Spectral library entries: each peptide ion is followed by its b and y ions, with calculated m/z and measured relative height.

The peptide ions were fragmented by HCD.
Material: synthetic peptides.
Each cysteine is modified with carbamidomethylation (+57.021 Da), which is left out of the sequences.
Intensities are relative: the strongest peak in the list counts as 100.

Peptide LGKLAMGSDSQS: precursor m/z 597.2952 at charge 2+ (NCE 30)
106.050 (31) (y1+)
171.113 (23) (b2+)
234.108 (38) (y2+)
299.208 (29) (b3+)
321.140 (10) (y3+)
412.292 (52) (b4+)
437.229 (55) (b9++)
480.745 (30) (b10++)
483.329 (86) (b5+)
544.774 (19) (b11++)
580.221 (11) (y6+)
614.369 (100) (b6+)
671.391 (22) (b7+)
711.261 (16) (y7+)
758.423 (26) (b8+)
873.450 (59) (b9+)
895.383 (10) (y9+)
960.482 (45) (b10+)
1023.478 (8) (y10+)
1080.499 (15) (y11+)
1088.541 (8) (b11+)

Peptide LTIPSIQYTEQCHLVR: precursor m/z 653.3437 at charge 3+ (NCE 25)
175.119 (1) (y1+)
215.139 (6) (b2+)
603.290 (1) (y9++)
667.320 (4) (y10++)
723.862 (4) (y11++)
767.378 (6) (y12++)
812.420 (1) (y6+)
815.904 (100) (y13++)
872.446 (16) (y14++)
922.970 (4) (y15++)
1042.510 (3) (y8+)
1205.573 (2) (y9+)

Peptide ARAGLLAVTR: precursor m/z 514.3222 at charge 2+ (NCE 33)
175.119 (76) (y1+)
228.146 (19) (b2+)
276.167 (8) (y2+)
327.208 (6) (b7++)
375.235 (8) (y3+)
427.266 (8) (b9++)
446.272 (27) (y4+)
469.288 (6) (b5+)
478.804 (6) (y9++)
559.356 (31) (y5+)
582.372 (21) (b6+)
653.409 (54) (b7+)
672.440 (8) (y6+)
729.462 (47) (y7+)
752.478 (45) (b8+)
800.499 (100) (y8+)
853.525 (28) (b9+)

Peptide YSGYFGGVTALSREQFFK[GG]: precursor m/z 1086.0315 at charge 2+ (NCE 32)
251.103 (15) (b2+)
261.156 (53) (y1+)
308.124 (34) (b3+)
408.224 (43) (y2+)
471.187 (11) (b4+)
555.293 (13) (y3+)
618.256 (4) (b5+)
720.386 (2) (y11++)
732.299 (2) (b7+)
808.889 (2) (b15++)
831.367 (4) (b8+)
850.941 (3) (y14++)
968.495 (12) (y6+)
1003.452 (2) (b10+)
1055.527 (46) (y7+)
1168.611 (39) (y8+)
1239.648 (43) (y9+)
1340.696 (100) (y10+)
1359.669 (4) (b13+)
1439.764 (19) (y11+)
1488.712 (4) (b14+)
1496.786 (32) (y12+)
1553.807 (83) (y13+)
1616.770 (9) (b15+)
1700.875 (34) (y14+)
1763.839 (6) (b16+)
1910.907 (5) (b17+)

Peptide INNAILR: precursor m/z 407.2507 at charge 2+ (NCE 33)
175.119 (100) (y1+)
228.134 (13) (b2+)
288.203 (19) (y2+)
342.177 (3) (b3+)
401.287 (19) (y3+)
413.214 (3) (b4+)
472.324 (19) (y4+)
586.367 (59) (y5+)
700.410 (80) (y6+)

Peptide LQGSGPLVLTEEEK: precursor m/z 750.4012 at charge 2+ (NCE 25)
147.113 (2) (y1+)
242.150 (49) (b2+)
276.155 (4) (y2+)
299.171 (9) (b3+)
386.203 (5) (b4+)
405.198 (3) (y3+)
443.225 (3) (b5+)
529.292 (3) (y9++)
534.241 (4) (y4+)
557.803 (2) (y10++)
629.830 (4) (y12++)
635.288 (15) (y5+)
653.362 (2) (b7+)
693.859 (15) (y13++)
748.372 (32) (y6+)
752.430 (7) (b8+)
847.441 (10) (y7+)
865.514 (2) (b9+)
960.525 (2) (y8+)
1057.578 (21) (y9+)
1114.599 (23) (y10+)
1201.631 (12) (y11+)
1224.647 (1) (b12+)
1258.652 (100) (y12+)

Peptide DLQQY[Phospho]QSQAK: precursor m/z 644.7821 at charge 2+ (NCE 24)
147.113 (10) (y1+)
218.150 (16) (y2+)
229.118 (24) (b2+)
346.208 (5) (y3+)
357.177 (24) (b3+)
433.241 (18) (y4+)
466.697 (5) (y7++)
485.235 (9) (b4+)
530.727 (100) (y8++)
561.299 (19) (y5+)
587.269 (8) (y9++)
728.265 (10) (b5+)
804.329 (43) (y6+)
856.324 (4) (b6+)
932.387 (53) (y7+)
943.356 (2) (b7+)
1060.446 (4) (y8+)
1071.414 (3) (b8+)
1142.451 (4) (b9+)

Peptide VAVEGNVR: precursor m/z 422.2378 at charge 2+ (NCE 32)
171.113 (66) (b2+)
175.119 (14) (y1+)
270.181 (5) (b3+)
274.187 (3) (y2+)
337.185 (3) (y6++)
388.230 (2) (y3+)
445.252 (72) (y4+)
574.294 (100) (y5+)
673.363 (96) (y6+)
744.400 (53) (y7+)

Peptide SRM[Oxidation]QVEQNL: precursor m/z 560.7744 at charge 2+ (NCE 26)
132.102 (10) (y1+)
244.140 (6) (b2+)
246.145 (50) (y2+)
309.655 (4) (b5++)
374.176 (9) (b6++)
374.203 (9) (y3+)
391.176 (5) (b3+)
438.206 (28) (b7++)
495.227 (41) (b8++)
503.246 (10) (y4+)
519.234 (21) (b4+)
618.303 (100) (b5+)
747.345 (90) (b6+)
875.404 (88) (b7+)
877.408 (1) (y7+)
989.447 (21) (b8+)

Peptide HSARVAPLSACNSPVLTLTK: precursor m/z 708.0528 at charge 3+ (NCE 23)
147.113 (3) (y1+)
225.098 (2) (b2+)
248.160 (6) (y2+)
311.675 (3) (b6++)
360.201 (2) (b7++)
361.245 (5) (y3+)
386.252 (4) (y7++)
416.743 (8) (b8++)
429.768 (1) (y8++)
460.259 (12) (b9++)
462.292 (6) (y4+)
495.778 (14) (b10++)
566.805 (9) (y10++)
575.376 (4) (y5+)
575.793 (17) (b11++)
602.324 (3) (y11++)
622.342 (6) (b6+)
632.814 (17) (b12++)
676.330 (32) (b13++)
702.382 (100) (y13++)
750.908 (6) (y14++)
771.497 (25) (y7+)
774.391 (7) (b15++)
830.933 (7) (b16++)
832.479 (6) (b8+)
858.529 (13) (y8+)
881.457 (5) (b17++)
919.511 (4) (b9+)
937.999 (3) (b18++)
949.530 (3) (y18++)
972.572 (15) (y9+)
988.523 (2) (b19++)
990.548 (6) (b10+)
993.046 (7) (y19++)
1132.603 (7) (y10+)
1203.640 (3) (y11+)
1290.672 (3) (y12+)

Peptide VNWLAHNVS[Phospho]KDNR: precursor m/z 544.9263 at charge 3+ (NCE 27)
175.119 (19) (y1+)
214.119 (53) (b2+)
289.162 (40) (y2+)
400.198 (12) (b3+)
404.189 (5) (y3+)
418.214 (3) (b7++)
525.230 (15) (y8++)
532.284 (7) (y4+)
560.748 (46) (y9++)
617.290 (53) (y10++)
672.808 (4) (b11++)
699.282 (4) (y5+)
710.330 (100) (y11++)
721.378 (4) (b6+)
767.352 (51) (y12++)

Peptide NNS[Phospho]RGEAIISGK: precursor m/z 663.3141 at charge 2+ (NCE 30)
147.113 (22) (y1+)
204.134 (37) (y2+)
291.166 (100) (y3+)
396.091 (5) (b3+)
404.250 (44) (y4+)
461.693 (5) (b8++)
465.772 (9) (y9++)
517.334 (10) (y5+)
549.271 (9) (y10++)
588.372 (7) (y6+)
738.257 (7) (b6+)
774.436 (3) (y8+)
809.294 (17) (b7+)
922.378 (31) (b8+)
930.537 (4) (y9+)
1035.462 (31) (b9+)
1122.494 (6) (b10+)
1179.515 (4) (b11+)